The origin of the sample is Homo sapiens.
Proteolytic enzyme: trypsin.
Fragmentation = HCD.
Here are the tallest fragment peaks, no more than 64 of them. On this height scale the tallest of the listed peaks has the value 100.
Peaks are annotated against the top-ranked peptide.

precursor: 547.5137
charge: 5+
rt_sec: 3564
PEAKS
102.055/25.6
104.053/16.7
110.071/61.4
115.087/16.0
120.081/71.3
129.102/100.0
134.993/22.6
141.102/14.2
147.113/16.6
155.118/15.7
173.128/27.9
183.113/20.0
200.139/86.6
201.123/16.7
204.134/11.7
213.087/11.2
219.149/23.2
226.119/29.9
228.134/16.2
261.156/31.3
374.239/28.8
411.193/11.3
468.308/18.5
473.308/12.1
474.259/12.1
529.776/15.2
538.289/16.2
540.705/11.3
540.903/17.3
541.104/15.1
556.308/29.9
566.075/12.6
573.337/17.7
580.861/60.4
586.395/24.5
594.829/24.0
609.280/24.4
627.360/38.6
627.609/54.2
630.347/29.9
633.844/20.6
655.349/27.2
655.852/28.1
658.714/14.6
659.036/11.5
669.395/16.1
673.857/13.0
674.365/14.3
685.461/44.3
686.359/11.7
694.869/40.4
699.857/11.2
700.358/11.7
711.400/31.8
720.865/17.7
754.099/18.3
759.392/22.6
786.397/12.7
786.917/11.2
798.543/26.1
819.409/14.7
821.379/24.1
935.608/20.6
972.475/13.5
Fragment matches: imm E = 102.055 | imm H = 110.071 | imm F = 120.081 | y1-H2O = 129.102 | y1 = 147.113 | a2 = 200.139 | y2 = 204.134 | b2 = 228.134 | y3 = 261.156 | y4 = 374.239 | y9(2+) = 468.308 | y5 = 473.308 | y11(2+) = 580.861 | y6 = 586.395 | y19(3+) = 658.714 | y7 = 685.461 | y21(3+) = 711.400 | y22(3+) = 754.099 | y8 = 798.543 | y9 = 935.608
What it could be:
1) NLFVKSAGSRIEDGVPQHLVLVLGGK	99%
Elemental formula: C123H205N35O35 | Share of listed intensity explained: 45% | Cleavages seen: 14 of 25 | From protein: Collagen alpha-3(VI) chain (COL6A3, P12111) | Location: 1526-1551 | Taxon: Homo sapiens